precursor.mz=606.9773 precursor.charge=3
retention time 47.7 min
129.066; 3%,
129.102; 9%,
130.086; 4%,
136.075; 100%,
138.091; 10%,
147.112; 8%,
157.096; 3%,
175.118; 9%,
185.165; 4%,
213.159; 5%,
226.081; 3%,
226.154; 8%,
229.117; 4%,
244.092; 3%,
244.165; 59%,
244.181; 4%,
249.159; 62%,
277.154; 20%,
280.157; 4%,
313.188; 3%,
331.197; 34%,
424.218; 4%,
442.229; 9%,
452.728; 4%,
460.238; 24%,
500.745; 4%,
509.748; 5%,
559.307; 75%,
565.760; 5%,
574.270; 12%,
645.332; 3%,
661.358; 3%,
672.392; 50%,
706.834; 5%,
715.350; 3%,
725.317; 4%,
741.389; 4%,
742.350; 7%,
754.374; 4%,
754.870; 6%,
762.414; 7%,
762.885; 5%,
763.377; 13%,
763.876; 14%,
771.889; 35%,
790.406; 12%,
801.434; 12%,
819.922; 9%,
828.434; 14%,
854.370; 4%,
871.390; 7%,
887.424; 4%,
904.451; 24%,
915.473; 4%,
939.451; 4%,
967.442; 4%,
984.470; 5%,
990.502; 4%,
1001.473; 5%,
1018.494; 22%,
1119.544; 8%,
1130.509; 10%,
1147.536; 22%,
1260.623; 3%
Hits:
1. YLLRDENNEIVESPK [0.99]
PTMs: none
Elemental formula: C79H127N21O28
Calculated monoisotopic mass: 1817.9159 Da
Precursor error: -3.2 ppm
Explained intensity: 91%
Protein's organism: Nitrososphaera viennensis
Precursor neutral mass: 1817.910 Da
Fragment annotation: {"y1-H2O": 129.10, "y1-NH3": 130.09, "imm(Y)": 136.08, "y1": 147.11, "y3-H2O++": 157.10, "int. IV-CO": 185.17, "int. IV": 213.16, "int. EN-H2O": 226.08, "y2-H2O": 226.15, "int. VE": 229.12, "int. EN": 244.09, "y2": 244.17, "a2": 249.16, "b2": 277.15, "y5++": 280.16, "y3-H2O": 313.19, "y3": 331.20, "y4-H2O": 442.23, "b7++": 452.73, "y4": 460.24, "b8-H2O++": 500.75, "b8++": 509.75, "y5": 559.31, "b9-NH3++": 565.76, "b9++": 574.27, "b5": 661.36, "y6": 672.39, "y12-NH3++": 706.83, "y12++": 715.35, "a6": 762.41, "y13-H2O++": 762.89, "y13-NH3++": 763.38, "y13-NH3++ M+1": 763.88, "y13++": 771.89, "b6": 790.41, "y7": 801.43, "y14-NH3++": 819.92, "y14++": 828.43, "b7-NH3": 887.42, "b7": 904.45, "y8": 915.47, "a8": 990.50, "b8-NH3": 1001.47, "b8": 1018.49, "a9": 1119.54, "b9-NH3": 1130.51, "b9": 1147.54, "b10": 1260.62}

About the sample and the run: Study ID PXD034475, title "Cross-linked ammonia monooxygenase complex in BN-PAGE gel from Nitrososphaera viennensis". The sample originates from Nitrososphaera viennensis EN76. Sample details: strain: EN76; material: membrane protein complex (ammonia monooxygenase band); treatment: DSSO cross-linking; medium: freshwater medium with ammonium chloride and pyruvate, continuous culture; extract: DDM membrane extract, BN-PAGE band 7. Enzyme used for proteolysis: trypsin. Fragmentation: HCD; instrument: Q Exactive HF.